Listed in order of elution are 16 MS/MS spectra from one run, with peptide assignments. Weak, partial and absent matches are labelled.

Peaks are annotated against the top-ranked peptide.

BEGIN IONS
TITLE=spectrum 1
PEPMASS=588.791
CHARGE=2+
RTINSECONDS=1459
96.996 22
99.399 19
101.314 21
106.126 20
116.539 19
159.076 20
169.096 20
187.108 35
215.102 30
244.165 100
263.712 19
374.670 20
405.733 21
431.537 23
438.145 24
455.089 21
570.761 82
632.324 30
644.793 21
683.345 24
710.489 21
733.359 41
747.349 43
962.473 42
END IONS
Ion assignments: 244.165 [y2+], 632.324 [y6+], 962.473 [y10+], 215.102 [b2+], 187.108 [a2+]
Rank 1: VDTGATGSTE[Methyl]PK - unlikely

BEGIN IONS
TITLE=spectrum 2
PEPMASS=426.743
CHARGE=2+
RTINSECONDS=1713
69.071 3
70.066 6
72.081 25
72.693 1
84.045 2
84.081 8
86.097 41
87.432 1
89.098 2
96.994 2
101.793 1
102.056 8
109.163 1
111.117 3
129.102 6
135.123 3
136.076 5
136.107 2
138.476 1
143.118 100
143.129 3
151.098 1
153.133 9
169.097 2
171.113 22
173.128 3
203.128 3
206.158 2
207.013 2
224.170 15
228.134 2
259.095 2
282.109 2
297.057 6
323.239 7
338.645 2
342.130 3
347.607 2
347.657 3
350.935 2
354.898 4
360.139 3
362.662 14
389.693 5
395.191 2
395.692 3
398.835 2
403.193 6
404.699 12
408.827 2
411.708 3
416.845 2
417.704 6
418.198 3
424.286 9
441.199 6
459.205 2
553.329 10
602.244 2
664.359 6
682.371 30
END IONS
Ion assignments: 153.133 [y1+], 224.170 [y2+], 323.239 [y3+], 424.286 [y4+], 553.329 [y5+], 682.371 [y6+], 171.113 [b2+], 135.123 [y1-H2O+], 136.107 [y1-NH3+], 206.158 [y2-H2O+], 664.359 [y6-H2O+], 143.118 [a2+], 259.095 [int EE], 342.130 [int EET-H2O], 360.139 [int EET], 459.205 [int EETV], 72.081 [imm. V], 84.045 [imm. E-H2O], 86.097 [imm. L/I], 102.056 [imm. E]
Rank 1: GLEETVAK[Label:13C(6)] - confident
Chemical formula: C30[13C]6H63N9O14 | Bonds covered: 6 of 7

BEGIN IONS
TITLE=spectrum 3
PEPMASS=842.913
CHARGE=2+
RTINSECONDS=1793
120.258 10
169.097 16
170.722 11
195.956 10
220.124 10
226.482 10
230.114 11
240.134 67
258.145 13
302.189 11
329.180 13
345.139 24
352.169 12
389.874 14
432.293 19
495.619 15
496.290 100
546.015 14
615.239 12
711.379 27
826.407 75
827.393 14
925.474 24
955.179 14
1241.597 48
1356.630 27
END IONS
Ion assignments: 496.290 [y4+], 711.379 [y7+], 826.407 [y8+], 925.474 [y9+], 1241.597 [y12+], 1356.630 [y13+], 258.145 [b3+], 329.180 [b4+], 432.293 [y4-CH4SO+], 169.097 [b2-H2O+], 240.134 [b3-H2O+], 230.114 [int TQ], 345.139 [int SAAD]
Rank 1: VSAADSTQVDGGTPM[Oxidation]VK[Label:13C(6)] - probable
Chemical formula: C62[13C]6H115N19O28S | Bonds covered: 7 of 16

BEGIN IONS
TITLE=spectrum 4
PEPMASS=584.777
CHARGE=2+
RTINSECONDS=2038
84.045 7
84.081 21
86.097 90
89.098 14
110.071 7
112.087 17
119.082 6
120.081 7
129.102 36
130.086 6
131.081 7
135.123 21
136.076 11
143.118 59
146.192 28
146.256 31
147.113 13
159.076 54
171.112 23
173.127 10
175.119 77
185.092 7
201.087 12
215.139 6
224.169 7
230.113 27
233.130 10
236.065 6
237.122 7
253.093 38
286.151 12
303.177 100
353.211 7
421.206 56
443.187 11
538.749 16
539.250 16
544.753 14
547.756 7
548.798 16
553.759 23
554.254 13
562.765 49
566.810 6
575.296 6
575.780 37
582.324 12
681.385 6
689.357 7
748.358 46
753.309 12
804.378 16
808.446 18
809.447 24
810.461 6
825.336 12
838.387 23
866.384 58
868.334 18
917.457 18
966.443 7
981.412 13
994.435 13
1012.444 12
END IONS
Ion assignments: 175.119 [y1+], 303.177 [y2+], 748.358 [y7+], 443.187 [y8++], 171.112 [b2+], 421.206 [b4+], 866.384 [b9+], 994.435 [b10+], 286.151 [y2-NH3+], 868.334 [y8-NH3+], 547.756 [y10-NH3++], 143.118 [a2+], 838.387 [a9+], 966.443 [a10+], 575.780 [prec-H2O++], 230.113 [int TAG], 84.045 [imm. E-H2O], 86.097 [imm. L/I], 112.087 [imm. R-NH3]
Rank 1: GIIDSTAGEQR with a sodium ion in place of a proton (+21.982 Da) (unlocalised) - probable

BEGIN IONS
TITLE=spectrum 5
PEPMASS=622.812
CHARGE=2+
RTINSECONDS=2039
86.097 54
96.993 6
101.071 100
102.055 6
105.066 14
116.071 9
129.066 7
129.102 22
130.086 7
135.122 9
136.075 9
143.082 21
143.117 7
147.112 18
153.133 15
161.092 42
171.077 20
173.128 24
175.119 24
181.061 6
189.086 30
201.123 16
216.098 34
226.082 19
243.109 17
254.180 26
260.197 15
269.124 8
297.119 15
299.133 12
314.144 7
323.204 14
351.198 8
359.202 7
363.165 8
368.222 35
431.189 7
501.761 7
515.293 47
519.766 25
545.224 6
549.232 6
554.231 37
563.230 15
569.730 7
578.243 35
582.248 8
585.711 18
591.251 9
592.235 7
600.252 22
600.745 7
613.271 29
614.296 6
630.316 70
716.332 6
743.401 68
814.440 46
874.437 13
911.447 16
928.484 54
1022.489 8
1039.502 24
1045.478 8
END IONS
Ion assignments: 153.133 [y1+], 254.180 [y2+], 368.222 [y3+], 515.293 [y4+], 630.316 [y5+], 743.401 [y6+], 814.440 [y7+], 928.484 [y8+], 189.086 [b2+], 431.189 [b4+], 135.122 [y1-H2O+], 351.198 [y3-NH3+], 911.447 [y8-NH3+], 1039.502 [y9-NH3+], 519.766 [y9-H2O++], 171.077 [b2-H2O+], 299.133 [b3-H2O+], 161.092 [a2+], 614.296 [prec-NH3++], 216.098 [int SQ], 243.109 [int QN], 314.144 [int QNA], 363.165 [int FNT], 86.097 [imm. L/I], 101.071 [imm. Q]
Rank 1: TSQNALDFNTK[Label:13C(6)] - confident
Chemical formula: C46[13C]6H83N15O20 | Bonds covered: 9 of 10

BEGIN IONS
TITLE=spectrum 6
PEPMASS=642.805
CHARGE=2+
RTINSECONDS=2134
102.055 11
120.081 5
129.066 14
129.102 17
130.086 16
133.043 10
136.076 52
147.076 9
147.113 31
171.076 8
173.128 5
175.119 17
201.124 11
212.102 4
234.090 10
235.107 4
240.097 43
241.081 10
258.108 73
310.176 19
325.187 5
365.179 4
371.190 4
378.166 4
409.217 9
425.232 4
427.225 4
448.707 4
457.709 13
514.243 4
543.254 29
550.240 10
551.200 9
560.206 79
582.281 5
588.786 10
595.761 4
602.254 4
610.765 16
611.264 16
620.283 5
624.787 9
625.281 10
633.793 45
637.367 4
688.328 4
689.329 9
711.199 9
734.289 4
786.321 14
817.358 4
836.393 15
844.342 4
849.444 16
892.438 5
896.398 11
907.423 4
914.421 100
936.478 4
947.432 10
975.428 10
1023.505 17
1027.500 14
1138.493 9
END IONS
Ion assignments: 147.113 [y1+], 310.176 [y2+], 688.328 [y5+], 817.358 [y6+], 914.421 [y7+], 457.709 [y7++], 1027.500 [y8+], 258.108 [b2+], 371.190 [b3+], 734.289 [b6+], 975.428 [b8+], 1138.493 [b9+], 129.102 [y1-H2O+], 130.086 [y1-NH3+], 896.398 [y7-H2O+], 448.707 [y7-H2O++], 240.097 [b2-H2O+], 241.081 [b2-NH3+], 844.342 [b7-H2O+], 102.055 [a1+], 947.432 [a8+], 633.793 [prec-H2O++], 136.076 [imm. Y]
Rank 1: EQIPEDQLYK with a sodium ion in place of a proton (+21.982 Da) (unlocalised) - probable

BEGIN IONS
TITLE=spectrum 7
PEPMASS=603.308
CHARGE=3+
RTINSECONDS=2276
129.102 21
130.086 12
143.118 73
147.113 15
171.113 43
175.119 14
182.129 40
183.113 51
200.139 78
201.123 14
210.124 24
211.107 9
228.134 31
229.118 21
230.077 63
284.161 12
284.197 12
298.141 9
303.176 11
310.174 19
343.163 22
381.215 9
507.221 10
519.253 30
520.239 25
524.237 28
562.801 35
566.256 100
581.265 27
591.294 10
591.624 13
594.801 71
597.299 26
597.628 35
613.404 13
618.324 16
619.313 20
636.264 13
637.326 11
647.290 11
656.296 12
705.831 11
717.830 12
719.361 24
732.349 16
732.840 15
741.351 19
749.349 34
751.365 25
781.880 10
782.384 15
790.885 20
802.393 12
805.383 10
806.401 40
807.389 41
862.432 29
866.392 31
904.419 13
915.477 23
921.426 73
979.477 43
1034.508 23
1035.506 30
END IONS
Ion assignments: 147.113 [y1+], 613.404 [y6+], 656.296 [y13++], 705.831 [y14++], 741.351 [y15++], 790.885 [y16++], 228.134 [b2+], 129.102 [y1-H2O+], 130.086 [y1-NH3+], 647.290 [y13-H2O++], 732.349 [y15-H2O++], 732.840 [y15-NH3++], 781.880 [y16-H2O++], 210.124 [b2-H2O+], 211.107 [b2-NH3+], 310.174 [b3-NH3+], 381.215 [b4-NH3+], 200.139 [a2+], 597.299 [prec-H2O+++], 597.628 [prec-NH3+++], 782.384 [y16-H2O++ isotope]
Rank 1: QVVAVTGDGTNDGPALKK with a potassium ion in place of a proton (+37.956 Da) (unlocalised) - possible

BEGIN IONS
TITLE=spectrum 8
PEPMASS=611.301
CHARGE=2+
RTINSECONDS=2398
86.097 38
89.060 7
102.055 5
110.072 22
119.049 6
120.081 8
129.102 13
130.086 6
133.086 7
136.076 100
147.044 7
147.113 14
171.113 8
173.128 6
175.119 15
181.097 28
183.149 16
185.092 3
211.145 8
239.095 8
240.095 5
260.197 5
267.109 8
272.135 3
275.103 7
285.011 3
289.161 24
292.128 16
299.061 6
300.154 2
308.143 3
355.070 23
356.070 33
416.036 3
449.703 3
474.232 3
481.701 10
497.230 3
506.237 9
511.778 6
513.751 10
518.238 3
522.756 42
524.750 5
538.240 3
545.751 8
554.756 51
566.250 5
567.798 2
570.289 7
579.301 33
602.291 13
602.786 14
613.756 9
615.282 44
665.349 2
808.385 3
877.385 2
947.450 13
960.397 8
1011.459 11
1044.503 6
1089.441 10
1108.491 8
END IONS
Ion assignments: nothing assigned
Rank 1: no reliable match

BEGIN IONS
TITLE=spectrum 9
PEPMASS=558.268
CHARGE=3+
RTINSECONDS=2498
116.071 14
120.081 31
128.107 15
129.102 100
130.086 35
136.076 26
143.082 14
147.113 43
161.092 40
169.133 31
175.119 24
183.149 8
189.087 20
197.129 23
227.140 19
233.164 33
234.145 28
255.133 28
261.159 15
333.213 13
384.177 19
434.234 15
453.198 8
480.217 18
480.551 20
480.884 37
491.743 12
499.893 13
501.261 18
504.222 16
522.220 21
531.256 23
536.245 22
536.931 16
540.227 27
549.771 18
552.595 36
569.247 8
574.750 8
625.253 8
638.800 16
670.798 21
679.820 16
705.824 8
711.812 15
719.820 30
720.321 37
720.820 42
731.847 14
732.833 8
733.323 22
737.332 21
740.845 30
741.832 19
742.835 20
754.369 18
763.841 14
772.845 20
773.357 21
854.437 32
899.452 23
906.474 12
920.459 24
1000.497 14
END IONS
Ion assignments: nothing assigned
Rank 1: not identified

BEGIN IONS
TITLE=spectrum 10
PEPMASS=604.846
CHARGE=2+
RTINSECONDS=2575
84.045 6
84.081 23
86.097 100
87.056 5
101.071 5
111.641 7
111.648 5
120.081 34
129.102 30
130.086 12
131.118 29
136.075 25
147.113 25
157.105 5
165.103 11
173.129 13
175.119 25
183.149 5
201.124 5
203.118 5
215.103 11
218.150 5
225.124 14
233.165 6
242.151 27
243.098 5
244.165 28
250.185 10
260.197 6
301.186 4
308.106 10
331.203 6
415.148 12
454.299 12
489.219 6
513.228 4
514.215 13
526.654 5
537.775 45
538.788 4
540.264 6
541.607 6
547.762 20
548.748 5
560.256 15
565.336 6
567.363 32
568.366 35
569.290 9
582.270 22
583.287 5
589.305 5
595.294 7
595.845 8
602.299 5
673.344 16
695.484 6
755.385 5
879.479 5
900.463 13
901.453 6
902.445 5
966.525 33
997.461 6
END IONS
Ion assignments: 147.113 [y1+], 244.165 [y2+], 454.299 [y4+], 695.484 [y6+], 243.098 [b2+], 415.148 [b4+], 514.215 [b5+], 755.385 [b7+], 129.102 [y1-H2O+], 130.086 [y1-NH3+], 215.103 [a2+], 595.845 [prec-H2O++], 84.045 [imm. E-H2O], 84.081 [imm. K-NH3], 86.097 [imm. L/I]
Rank 1: [Delta:H(2)C(2)]-ESDGVLKPLPK - probable
Bonds covered: 6 of 10

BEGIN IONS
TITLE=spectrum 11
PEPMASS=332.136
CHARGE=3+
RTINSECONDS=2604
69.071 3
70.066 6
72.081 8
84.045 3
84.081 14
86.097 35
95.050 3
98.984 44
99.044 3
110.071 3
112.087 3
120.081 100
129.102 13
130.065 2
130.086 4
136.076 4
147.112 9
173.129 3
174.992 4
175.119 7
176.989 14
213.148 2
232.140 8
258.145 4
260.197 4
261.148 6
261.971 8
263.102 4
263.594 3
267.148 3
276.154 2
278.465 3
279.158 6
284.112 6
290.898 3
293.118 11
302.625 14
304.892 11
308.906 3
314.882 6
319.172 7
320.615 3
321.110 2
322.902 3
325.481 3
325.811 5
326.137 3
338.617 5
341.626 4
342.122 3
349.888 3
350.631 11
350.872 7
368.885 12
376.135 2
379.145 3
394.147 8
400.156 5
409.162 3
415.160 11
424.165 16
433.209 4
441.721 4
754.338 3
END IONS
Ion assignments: 175.119 [y1+], 232.140 [y2+], 319.172 [y3+], 293.118 [y5++], 350.631 [y6++], 424.165 [y7++], 284.112 [y5-H2O++], 341.626 [y6-H2O++], 342.122 [y6-NH3++], 415.160 [y7-H2O++], 267.148 [a2+], 263.102 [int FD], 86.097 [imm. L/I], 112.087 [imm. R-NH3], 120.081 [imm. F]
Rank 1: FFDIDSGR plus a calcium ion in place of two protons (+37.947 Da), site not determined - probable

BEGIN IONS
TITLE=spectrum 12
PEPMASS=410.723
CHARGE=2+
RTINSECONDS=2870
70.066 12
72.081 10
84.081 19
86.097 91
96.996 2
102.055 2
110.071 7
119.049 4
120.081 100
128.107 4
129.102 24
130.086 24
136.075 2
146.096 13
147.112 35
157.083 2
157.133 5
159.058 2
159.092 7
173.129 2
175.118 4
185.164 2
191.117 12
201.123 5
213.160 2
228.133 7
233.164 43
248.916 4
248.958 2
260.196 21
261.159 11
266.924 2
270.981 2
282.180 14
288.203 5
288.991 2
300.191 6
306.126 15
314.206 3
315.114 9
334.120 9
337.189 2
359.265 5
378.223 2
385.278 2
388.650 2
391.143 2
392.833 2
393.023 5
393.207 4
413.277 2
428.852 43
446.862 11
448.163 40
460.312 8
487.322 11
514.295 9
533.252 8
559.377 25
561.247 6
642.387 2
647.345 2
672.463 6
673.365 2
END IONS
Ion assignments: 147.112 [y1+], 260.196 [y2+], 487.322 [y5+], 334.120 [b2+], 391.143 [b3+], 448.163 [b4+], 561.247 [b5+], 129.102 [y1-H2O+], 130.086 [y1-NH3+], 413.277 [y4-NH3+], 146.096 [a1+], 306.126 [a2+], 533.252 [a5+], 228.133 [int GGL], 84.081 [imm. K-NH3], 86.097 [imm. L/I], 120.081 [imm. F]
Rank 1: [Delta:H(2)C(2)]-FC[Carbamidomethyl]GGLIK - probable
Bonds covered: 5 of 6

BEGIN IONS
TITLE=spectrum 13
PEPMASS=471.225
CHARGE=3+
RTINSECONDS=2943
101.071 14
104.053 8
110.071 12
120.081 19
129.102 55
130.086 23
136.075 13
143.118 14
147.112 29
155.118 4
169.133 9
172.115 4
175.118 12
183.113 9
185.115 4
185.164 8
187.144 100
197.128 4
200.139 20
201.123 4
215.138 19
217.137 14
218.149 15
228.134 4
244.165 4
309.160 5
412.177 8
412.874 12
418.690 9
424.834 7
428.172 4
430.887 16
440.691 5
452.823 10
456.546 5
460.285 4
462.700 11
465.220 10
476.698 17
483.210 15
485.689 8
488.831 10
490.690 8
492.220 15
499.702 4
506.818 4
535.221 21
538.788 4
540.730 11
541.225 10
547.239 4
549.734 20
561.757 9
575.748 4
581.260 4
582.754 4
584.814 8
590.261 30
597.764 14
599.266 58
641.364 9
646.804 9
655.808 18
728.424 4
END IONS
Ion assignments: 147.112 [y1+], 218.149 [y2+], 492.220 [y8++], 549.734 [y9++], 599.266 [y10++], 655.808 [y11++], 215.138 [b2+], 129.102 [y1-H2O+], 130.086 [y1-NH3+], 200.139 [y2-H2O+], 201.123 [y2-NH3+], 418.690 [y7-H2O++], 483.210 [y8-H2O++], 540.730 [y9-H2O++], 541.225 [y9-NH3++], 590.261 [y10-H2O++], 646.804 [y11-H2O++], 197.128 [b2-H2O+], 187.144 [a2+], 465.220 [prec-H2O+++], 228.134 [int VQ], 101.071 [imm. Q]
Rank 1: TLVDEVQELEAK plus a calcium ion in place of two protons (+37.947 Da), site not determined - probable

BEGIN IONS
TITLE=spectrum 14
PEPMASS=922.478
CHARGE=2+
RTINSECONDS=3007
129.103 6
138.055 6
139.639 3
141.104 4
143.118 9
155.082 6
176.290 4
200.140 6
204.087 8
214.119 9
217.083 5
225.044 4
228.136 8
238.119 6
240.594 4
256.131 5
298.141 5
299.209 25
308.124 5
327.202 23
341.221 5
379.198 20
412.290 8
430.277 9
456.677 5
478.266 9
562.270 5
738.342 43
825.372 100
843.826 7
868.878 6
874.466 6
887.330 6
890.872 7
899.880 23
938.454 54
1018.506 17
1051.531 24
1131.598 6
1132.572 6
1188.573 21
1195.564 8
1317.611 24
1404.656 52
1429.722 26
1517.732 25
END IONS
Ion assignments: 430.277 [y4+], 874.466 [y8+], 1188.573 [y11+], 1317.611 [y12+], 1404.656 [y13+], 1517.732 [y14+], 214.119 [b3+], 327.202 [b4+], 129.103 [a2+], 299.209 [a4+]
Rank 1: GVGIISEGNE[Methyl]TVEDIAAR - unlikely

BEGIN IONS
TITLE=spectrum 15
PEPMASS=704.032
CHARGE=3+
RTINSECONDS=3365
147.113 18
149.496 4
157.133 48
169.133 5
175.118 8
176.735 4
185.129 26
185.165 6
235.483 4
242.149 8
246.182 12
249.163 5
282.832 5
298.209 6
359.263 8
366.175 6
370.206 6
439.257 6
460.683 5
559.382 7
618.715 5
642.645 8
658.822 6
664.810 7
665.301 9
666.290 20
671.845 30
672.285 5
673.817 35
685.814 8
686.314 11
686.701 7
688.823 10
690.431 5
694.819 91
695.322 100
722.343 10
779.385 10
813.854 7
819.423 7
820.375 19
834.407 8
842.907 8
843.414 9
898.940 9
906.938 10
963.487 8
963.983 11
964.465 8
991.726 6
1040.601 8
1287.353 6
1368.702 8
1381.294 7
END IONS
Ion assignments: 147.113 [y1+], 246.182 [y2+], 359.263 [y3+], 559.382 [y5+], 722.343 [y13++], 842.907 [y15++], 906.938 [y16++], 963.487 [y17++], 185.129 [b2+], 298.209 [b3+], 834.407 [y15-NH3++], 157.133 [a2+], 370.206 [int LQQ], 843.414 [y15++ isotope], 963.983 [y17++ isotope]
Rank 1: AILQQLGLNSTC[Carbamidomethyl]DDSILVK + a sodium ion in place of a proton (+21.982 Da) (site open) - possible

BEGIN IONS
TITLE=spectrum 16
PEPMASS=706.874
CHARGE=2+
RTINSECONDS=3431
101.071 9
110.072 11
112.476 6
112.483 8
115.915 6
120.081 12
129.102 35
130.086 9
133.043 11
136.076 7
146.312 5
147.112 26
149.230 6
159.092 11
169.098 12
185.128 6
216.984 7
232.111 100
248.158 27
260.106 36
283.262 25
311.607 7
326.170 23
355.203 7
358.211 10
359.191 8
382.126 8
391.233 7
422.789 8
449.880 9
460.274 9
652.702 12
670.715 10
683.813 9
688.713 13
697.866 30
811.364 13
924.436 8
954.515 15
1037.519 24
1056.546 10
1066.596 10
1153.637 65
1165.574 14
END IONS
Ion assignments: 147.112 [y1+], 248.158 [y2+], 1066.596 [y9+], 1153.637 [y10+], 260.106 [b2+], 811.364 [b7+], 924.436 [b8+], 1037.519 [b9+], 1165.574 [b10+], 129.102 [y1-H2O+], 130.086 [y1-NH3+], 358.211 [y3-H2O+], 359.191 [y3-NH3+], 133.043 [a1+], 232.111 [a2+], 697.866 [prec-H2O++], 101.071 [imm. Q]
Rank 1: C[Carbamidomethyl]VSTLLDLIQTK with a sodium ion in place of a proton (+21.982 Da) (unlocalised) - probable

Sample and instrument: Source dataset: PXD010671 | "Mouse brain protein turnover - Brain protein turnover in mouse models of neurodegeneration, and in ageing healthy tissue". The sample was prepared from Mus musculus. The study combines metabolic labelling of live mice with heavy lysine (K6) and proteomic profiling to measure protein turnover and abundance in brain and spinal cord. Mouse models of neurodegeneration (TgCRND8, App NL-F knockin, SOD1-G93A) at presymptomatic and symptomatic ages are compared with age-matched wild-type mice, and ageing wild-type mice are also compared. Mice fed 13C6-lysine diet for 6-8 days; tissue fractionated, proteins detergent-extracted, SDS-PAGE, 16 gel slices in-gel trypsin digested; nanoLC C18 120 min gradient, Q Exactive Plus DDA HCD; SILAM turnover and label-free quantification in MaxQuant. Protease for the digest: trypsin. Fragmentation: HCD.